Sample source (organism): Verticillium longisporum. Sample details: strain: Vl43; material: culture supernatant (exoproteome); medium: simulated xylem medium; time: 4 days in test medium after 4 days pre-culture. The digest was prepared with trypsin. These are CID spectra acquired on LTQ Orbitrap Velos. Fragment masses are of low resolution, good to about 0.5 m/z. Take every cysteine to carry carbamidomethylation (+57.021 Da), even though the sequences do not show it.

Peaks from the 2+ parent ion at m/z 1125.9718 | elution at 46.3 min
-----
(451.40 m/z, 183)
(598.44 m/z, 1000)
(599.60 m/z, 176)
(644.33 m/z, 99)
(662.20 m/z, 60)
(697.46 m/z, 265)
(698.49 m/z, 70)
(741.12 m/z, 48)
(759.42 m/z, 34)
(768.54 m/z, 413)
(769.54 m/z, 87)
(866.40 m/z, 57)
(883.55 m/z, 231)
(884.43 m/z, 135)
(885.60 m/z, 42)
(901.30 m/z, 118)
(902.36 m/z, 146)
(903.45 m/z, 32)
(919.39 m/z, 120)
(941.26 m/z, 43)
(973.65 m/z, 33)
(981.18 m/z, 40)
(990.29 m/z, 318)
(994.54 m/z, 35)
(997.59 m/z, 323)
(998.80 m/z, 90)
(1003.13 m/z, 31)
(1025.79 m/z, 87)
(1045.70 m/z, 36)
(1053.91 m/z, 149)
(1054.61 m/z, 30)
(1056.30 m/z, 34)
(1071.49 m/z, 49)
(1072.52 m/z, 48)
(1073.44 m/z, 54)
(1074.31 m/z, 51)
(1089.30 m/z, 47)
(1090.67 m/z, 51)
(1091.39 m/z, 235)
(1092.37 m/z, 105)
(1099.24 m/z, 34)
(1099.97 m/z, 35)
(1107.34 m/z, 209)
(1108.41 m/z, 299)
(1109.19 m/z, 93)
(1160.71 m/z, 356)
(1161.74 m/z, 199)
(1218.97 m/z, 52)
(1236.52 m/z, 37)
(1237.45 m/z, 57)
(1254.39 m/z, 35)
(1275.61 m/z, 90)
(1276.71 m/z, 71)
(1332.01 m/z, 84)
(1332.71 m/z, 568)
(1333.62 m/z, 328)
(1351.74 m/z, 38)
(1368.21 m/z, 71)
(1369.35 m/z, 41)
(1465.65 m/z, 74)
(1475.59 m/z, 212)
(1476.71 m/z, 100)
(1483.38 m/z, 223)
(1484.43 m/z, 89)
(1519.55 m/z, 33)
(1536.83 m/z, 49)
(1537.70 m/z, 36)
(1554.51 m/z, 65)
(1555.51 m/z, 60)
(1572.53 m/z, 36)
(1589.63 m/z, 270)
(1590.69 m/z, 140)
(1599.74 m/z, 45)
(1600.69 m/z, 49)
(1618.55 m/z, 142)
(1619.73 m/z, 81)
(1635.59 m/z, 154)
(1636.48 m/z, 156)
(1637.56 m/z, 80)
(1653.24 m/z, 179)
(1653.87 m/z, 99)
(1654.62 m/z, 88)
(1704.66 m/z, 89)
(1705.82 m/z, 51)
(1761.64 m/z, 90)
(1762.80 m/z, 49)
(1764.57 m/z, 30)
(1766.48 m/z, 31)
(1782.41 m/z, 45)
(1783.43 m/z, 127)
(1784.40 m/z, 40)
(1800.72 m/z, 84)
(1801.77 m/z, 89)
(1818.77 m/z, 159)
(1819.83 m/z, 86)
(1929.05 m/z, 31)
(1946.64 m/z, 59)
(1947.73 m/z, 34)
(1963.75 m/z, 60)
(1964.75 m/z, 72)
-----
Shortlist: {"GSGACGGDNE[+14.0157]GDYNDAVFYLR": "good, 90%"}
Calculated monoisotopic mass: 2249.9284 Da
Mass error: +0.3 ppm
Cleavages seen: 18 of 20
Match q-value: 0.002
Observed mass: 2249.929 Da
Order not fixed by the main ion series: G1-S2, L20-R21
Assignments: 598.44 y4 | 1332.71 y11 | 768.54 y6 | 1160.71 y9 | 1333.62 y11 isotope | 997.59 y8 | 990.29 y17^2+ | 1589.63 y13 | 697.46 y5 | 1091.39 b12 | 883.55 y7 | 1483.38 b15 | 1475.59 y12 | 1161.74 y9 isotope | 451.40 y3 | 599.60 y4 isotope | 1818.77 y16 | 1636.48 b17-H2O isotope | 1635.59 b17-H2O | 1053.91 y19^2+ | 902.36 b10-NH3 | 1590.69 y13 isotope | 884.43 y7 isotope | 919.39 b10 | 1092.37 b12 isotope | 1476.71 y12 isotope | 644.33 b8-H2O | 1653.87 b17 | 1761.64 y15 | 1275.61 y10 | 1801.77 b18 isotope | 1484.43 b15 isotope | 1704.66 y14 | 769.54 y6 isotope | 1025.79 y18^2+ | 1819.83 y16 isotope | 1800.72 b18 | 1465.65 b15-H2O | 1964.75 b19 isotope | 1276.71 y10 isotope | 698.49 y5 isotope | 1554.51 b16 | 1555.51 b16 isotope | 1963.75 b19 | 662.20 b8 | 1946.64 b19-NH3 | 1237.45 b13-NH3 | 1073.44 b12-H2O | 1705.82 y14 isotope | 1762.80 y15 isotope | 1236.52 b13-H2O | 1254.39 b13 | 1947.73 b19-NH3 isotope | 759.42 b9-NH3 | 903.45 b10-NH3 isotope